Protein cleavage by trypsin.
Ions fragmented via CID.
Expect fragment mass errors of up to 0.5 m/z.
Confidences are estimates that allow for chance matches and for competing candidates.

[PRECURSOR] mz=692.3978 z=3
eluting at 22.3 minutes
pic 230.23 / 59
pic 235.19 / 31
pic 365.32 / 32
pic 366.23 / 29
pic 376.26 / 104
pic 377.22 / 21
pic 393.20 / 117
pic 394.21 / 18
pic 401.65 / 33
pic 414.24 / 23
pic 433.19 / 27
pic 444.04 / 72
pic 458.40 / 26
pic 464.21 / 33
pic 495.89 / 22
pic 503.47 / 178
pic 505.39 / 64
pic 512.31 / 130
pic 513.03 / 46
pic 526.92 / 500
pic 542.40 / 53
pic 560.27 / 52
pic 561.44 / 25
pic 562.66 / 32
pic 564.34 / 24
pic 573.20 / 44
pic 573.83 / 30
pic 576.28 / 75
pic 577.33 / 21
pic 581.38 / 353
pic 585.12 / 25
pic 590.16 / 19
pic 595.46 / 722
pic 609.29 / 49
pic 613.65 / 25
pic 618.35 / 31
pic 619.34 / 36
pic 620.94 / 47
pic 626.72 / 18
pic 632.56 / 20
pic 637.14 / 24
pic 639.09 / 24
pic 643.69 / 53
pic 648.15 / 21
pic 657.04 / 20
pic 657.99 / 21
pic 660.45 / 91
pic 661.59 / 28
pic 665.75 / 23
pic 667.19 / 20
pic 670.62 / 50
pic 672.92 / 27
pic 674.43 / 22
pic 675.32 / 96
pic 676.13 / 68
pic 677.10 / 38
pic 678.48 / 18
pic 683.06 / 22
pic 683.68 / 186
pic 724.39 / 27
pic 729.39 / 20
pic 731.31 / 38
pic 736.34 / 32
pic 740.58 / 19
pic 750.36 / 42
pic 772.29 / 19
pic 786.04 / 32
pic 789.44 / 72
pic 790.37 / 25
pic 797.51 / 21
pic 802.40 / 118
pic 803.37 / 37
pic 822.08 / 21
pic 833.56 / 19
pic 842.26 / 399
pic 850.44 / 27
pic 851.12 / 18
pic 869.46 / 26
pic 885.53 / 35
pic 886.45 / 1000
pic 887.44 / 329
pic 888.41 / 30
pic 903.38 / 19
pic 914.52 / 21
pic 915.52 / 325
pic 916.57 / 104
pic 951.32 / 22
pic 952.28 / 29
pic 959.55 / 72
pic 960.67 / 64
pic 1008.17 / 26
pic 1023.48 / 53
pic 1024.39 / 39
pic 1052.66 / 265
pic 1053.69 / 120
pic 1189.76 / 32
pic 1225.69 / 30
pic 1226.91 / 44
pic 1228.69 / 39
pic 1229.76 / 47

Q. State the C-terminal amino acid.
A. Lysine, K.

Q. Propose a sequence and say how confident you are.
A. [TMT6plex]-YPGAIAIHHPNVAEK[TMT6plex]
Certainty: 99%

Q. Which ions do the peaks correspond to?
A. 376.26 y1, 377.22 y1 M+1, 393.20 b1, 394.21 b1 M+1, 503.47 y7-H2O++, 505.39 y2, 512.31 y7++, 526.92 b8++, 576.28 y3, 577.33 y3 M+1, 595.46 b9++, 618.35 b4, 672.92 y10++, 675.32 y4, 731.31 b5, 750.36 b12++, 789.44 y5, 790.37 y5 M+1, 802.40 b6, 803.37 b6 M+1, 842.26 y14++, 850.44 b14++, 869.46 y6-NH3, 886.45 y6, 887.44 y6 M+1, 915.52 b7, 916.57 b7 M+1, 1023.48 y7, 1024.39 y7 M+1, 1052.66 b8, 1053.69 b8 M+1, 1189.76 b9

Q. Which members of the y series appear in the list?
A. y1, y2, y3, y4, y5, y6, y7, y10 and y14.

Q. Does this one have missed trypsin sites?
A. Zero.